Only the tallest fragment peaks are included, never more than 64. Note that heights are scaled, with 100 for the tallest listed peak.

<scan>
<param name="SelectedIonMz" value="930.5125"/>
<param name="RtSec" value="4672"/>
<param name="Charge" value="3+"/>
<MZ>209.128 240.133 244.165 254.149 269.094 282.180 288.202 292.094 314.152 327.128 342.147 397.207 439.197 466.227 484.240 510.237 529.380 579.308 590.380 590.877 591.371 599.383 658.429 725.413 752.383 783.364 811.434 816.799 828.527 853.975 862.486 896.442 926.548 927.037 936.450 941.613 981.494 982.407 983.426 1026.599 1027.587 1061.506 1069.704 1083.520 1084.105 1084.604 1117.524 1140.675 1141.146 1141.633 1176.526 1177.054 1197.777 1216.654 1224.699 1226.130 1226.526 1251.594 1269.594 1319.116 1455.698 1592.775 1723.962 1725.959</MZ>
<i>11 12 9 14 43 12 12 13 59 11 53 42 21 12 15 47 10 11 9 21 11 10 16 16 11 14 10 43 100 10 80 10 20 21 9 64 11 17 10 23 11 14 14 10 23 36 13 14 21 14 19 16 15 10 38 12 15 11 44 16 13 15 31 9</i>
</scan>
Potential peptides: {"C(nem)IPALDSLKPANEDQKIGIEIIKR": "98%"}
Modified residues: N-ethylmaleimide on C1
Mass error: -0.0 ppm
Intensity explained: 61%
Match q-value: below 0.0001
Protein's organism: Rattus norvegicus
Neutral mass: 2788.516 Da
Annotation: 828.527 is y(7) | 862.486 is y(15)++ | 941.613 is y(8) | 314.152 is a(2) | 342.147 is b(2) | 510.237 is b(4) | 816.799 is y(22)+++ | 397.207 is int PALD | 1224.699 is y(22)++ | 1084.604 is y(19)++ isotope | 1723.962 is y(15) | 1026.599 is y(18)++ | 1084.105 is y(19)++ | 590.877 is y(10)-NH3++ | 439.197 is b(3) | 926.548 is y(16)++ | 658.429 is y(5) | 1197.777 is y(10) | 484.240 is int PALDS | 1592.775 is b(14) | 1069.704 is y(9) | 282.180 is int IPA | 981.494 is b(17)++ | 853.975 is y(15)-NH3++ | 599.383 is y(10)++ | 1216.654 is b(11)-H2O | 529.380 is y(4) | 590.380 is y(10)-H2O++

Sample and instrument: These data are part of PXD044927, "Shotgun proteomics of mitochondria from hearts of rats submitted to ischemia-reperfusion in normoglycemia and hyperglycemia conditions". The sample was obtained from Rattus norvegicus. Study of how hyperglycemia affects heart sensitivity to ischemia-reperfusion. Isolated rat hearts were perfused ex vivo with normoglycemic or hyperglycemic Krebs-Henseleit buffer and submitted to ischemia-reperfusion, and cardiac mitochondria were analysed by label-free shotgun proteomics. The sample: material: cardiac mitochondria; treatment: ex vivo ischemia-reperfusion; medium: hyperglycemic Krebs-Henseleit buffer. Proteins were subjected to digestion with trypsin. Data were collected on Q Exactive HF.